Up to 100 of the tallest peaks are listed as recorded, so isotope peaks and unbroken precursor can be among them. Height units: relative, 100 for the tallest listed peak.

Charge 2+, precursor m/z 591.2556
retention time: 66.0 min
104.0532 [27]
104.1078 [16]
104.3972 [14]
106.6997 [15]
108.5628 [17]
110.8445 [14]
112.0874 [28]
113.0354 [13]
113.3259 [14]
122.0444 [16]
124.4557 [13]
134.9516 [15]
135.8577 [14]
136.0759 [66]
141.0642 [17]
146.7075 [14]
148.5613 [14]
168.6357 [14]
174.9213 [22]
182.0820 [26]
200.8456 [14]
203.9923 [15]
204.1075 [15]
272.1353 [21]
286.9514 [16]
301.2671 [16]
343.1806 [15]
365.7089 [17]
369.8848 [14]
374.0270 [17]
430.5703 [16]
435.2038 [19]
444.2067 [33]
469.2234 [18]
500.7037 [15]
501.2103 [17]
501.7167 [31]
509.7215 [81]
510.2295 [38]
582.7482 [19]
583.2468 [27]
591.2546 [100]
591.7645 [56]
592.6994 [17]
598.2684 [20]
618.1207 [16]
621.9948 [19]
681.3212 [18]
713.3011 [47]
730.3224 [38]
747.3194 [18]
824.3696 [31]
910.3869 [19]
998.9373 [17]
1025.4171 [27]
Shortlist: {"RDYYDRMY": 0.99}
Modified residues: none; Theoretical neutral mass: 1180.4971 Da; Mass error: -0.4 ppm; Share of listed intensity explained: 29%; Cleavages seen: 6 of 7; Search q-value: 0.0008; Source protein: Heterogeneous nuclear ribonucleoproteins C1/C2 (HNRNPC, P07910); Protein positions: 130-137; Precursor neutral mass: 1180.497 Da; Order not shown by the fragments: R6-M7
Ion assignments:
104.05	imm. M
112.09	imm. R-NH3
136.08	imm. Y
182.08	y1
272.14	b2
435.20	b3
469.22	y3
582.75	prec-NH3++
583.25	prec-NH3++ iso1
598.27	b4
713.30	b5
747.32	y5
910.39	y6
1025.42	y7

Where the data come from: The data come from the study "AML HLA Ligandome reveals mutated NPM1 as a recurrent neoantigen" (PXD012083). The sample was taken from Homo sapiens. Sample conditions: material: peripheral blood mononuclear cells; clinical group: acute myeloid leukemia; extract: HLA-bound peptides (immunoprecipitation). Take into account that no protease digestion was applied to these peptides. Fragmentation mode: HCD.